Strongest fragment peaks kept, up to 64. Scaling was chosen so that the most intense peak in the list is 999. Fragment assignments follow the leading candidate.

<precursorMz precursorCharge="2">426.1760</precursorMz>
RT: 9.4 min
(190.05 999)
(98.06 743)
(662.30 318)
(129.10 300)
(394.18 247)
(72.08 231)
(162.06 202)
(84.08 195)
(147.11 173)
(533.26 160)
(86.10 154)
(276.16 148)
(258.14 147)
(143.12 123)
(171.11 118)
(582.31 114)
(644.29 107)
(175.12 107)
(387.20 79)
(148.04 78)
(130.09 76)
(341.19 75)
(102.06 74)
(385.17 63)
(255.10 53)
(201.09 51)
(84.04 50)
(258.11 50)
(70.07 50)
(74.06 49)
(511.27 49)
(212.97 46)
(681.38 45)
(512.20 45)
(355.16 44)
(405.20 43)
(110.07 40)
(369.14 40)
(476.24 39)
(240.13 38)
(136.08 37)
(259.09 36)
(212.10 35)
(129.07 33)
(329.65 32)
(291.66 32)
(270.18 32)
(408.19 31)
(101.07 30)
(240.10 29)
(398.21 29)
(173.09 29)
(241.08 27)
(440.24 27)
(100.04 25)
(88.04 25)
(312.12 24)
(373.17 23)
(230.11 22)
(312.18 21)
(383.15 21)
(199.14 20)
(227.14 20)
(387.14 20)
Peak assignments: 84.04 Imm-E-H2O, 84.08 Imm-K-NH3, 102.06 Imm-E, 129.10 y1-H2O, 130.09 y1-NH3, 147.11 y1, 162.06 a1, 190.05 b1, 240.10 int. EGA-H2O, 255.10 b2-CH4SO, 258.11 int. EGA, 258.14 y2-H2O, 276.16 y2, 312.12 b3-CH4SO, 383.15 b4-CH4SO, 394.18 precursor-CH4SO++, 405.20 y3, 476.24 y4, 512.20 b5-CH4SO, 533.26 y5, 644.29 y6-H2O, 662.30 y6
Potential peptides: {"(+42.01)-M(+15.99)EGAEEK": 0.99}
Modified residues: acetylation on the N-terminus and oxidation on M1
Molecular formula: C33H54N8O16S
Precursor error: -0.5 ppm
Explained intensity: 54%
Bond coverage: 6 of 6
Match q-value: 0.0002
Residues whose order the peaks leave open: none

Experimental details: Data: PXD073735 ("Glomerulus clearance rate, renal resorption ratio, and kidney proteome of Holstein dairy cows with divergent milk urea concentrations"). Sample organism: Bos taurus. Sample details: strain: German Holstein; material: kidney cortex and medulla; medium: total mixed ration, 15% crude protein. The sample was digested using trypsin. Measured on Q Exactive HF.